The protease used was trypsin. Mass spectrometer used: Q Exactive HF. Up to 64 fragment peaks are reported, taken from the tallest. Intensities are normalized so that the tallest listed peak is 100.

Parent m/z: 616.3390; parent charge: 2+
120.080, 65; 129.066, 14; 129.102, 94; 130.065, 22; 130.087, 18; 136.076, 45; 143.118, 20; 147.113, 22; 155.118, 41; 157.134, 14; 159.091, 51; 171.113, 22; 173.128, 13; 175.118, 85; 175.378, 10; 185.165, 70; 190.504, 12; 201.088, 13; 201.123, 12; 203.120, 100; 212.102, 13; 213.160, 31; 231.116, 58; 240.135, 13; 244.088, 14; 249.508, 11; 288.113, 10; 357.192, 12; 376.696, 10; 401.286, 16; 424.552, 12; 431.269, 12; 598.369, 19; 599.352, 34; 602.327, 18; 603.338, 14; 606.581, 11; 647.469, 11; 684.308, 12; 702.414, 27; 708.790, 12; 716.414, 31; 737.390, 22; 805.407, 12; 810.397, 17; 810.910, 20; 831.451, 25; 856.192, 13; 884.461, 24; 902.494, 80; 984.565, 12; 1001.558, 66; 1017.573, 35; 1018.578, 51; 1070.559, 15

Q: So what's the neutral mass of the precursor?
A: Evaluating 2 × (m/z − 1.00728) gives 1230.663 Da.

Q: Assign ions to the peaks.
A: y1 at 175.118, a2 at 203.120, b2 at 231.116, y3 at 401.286, y6 at 702.414, y7 at 831.451, y8 at 902.494, y9 at 1001.558

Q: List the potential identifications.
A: VMVAESVDILR (confidence 99%)

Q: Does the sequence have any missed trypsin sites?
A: Zero missed sites.

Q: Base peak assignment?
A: m/z 203.120 is due to a2, that is, the first 2 residues (VM), charge 1+, minus CO.

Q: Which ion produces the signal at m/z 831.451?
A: m/z 831.451 is due to y7, that is, the last 7 residues (ESVDILR), charge 1+.